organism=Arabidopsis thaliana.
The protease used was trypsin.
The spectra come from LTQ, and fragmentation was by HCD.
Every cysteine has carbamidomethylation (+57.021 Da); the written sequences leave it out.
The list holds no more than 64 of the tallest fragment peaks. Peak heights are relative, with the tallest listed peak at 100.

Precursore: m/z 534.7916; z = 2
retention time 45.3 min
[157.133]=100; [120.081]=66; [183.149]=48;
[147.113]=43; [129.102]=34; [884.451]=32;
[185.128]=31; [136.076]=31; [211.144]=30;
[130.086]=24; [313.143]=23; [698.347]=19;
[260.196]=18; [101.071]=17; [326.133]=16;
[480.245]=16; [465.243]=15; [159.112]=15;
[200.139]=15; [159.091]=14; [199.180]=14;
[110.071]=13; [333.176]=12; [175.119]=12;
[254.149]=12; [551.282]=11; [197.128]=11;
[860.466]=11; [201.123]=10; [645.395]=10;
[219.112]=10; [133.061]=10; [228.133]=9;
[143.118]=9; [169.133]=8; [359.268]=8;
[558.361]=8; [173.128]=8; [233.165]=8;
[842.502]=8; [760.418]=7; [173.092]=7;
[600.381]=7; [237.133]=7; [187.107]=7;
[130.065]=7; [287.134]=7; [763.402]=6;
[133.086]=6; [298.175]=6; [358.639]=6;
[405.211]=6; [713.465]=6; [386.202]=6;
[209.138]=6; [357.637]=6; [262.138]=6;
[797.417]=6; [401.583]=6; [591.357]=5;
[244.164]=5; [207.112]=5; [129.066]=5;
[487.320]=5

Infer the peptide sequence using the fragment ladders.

Precursor at m/z 534.7916 and 2+, hence neutral mass 1067.569 Da.

y fragments, read from the C-terminus, starting with one water and one proton (19.018):
y1 147.113: +128.095 = K
y2 262.138: +115.025 = D
y3 333.176: +71.038 = A
y4 480.245: +147.069 = F
y5 551.282: +71.037 = A
y6 698.347: +147.065 = F
y7 797.417: +99.070 = V
y8 884.451: +87.034 = S
Delta mass, final y ion to intact peptide (MH+): 184.12 = a gap that could be A + L/I

Sequence with mass gaps: [gap 184.12]SVFAFADK.

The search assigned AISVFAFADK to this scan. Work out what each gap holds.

Gap 184.12 -> AI (184.121)
Its calculated mass is 1067.565 Da, and the precursor gives 1067.569.

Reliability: near certain
Explained peaks:
120.08,immonium F
129.10,y(1)-H2O
130.09,y(1)-NH3
147.11,y(1)
157.13,a(2)
159.11,int. SV-CO
173.13,int. IS-CO
185.13,b(2)
187.11,int. SV
201.12,int. IS
219.11,int. FA
244.16,a(3)
254.15,b(3)-H2O
262.14,y(2)
333.18,y(3)
405.21,int. SVFA
480.25,y(4)
551.28,y(5)
698.35,y(6)
797.42,y(7)
884.45,y(8)